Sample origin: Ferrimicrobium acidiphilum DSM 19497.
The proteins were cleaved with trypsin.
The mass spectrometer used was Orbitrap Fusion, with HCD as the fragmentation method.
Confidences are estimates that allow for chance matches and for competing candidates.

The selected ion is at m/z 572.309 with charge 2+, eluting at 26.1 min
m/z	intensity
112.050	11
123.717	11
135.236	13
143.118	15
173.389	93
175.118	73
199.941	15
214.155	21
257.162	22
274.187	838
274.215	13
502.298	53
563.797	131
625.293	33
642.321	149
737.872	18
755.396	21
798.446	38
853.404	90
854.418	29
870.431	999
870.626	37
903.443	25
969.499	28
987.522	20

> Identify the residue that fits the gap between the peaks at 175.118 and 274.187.
Gap of 99.069 observed, consistent with residue mass 99.068 for valine (V).

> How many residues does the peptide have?
9 residues in total.

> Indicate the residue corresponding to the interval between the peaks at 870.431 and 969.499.
For a gap of 99.068, the match is valine (V), with residue mass 99.068.

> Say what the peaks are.
| m/z | ion |
|---|---|
| 175.118 | y1 +R |
| 274.187 | y2 +V |
| 502.298 | y4 +LD |
| 642.321 | b5 |
| 870.431 | b7 +LD |
| 969.499 | b8 +V |
| 257.162 | y2-NH3 |
| 625.293 | b5-NH3 |
| 853.404 | b7-NH3 |
| 563.797 | prec-NH3^2 |

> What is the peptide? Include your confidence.
REQIDLDVR
Confidence: 0.99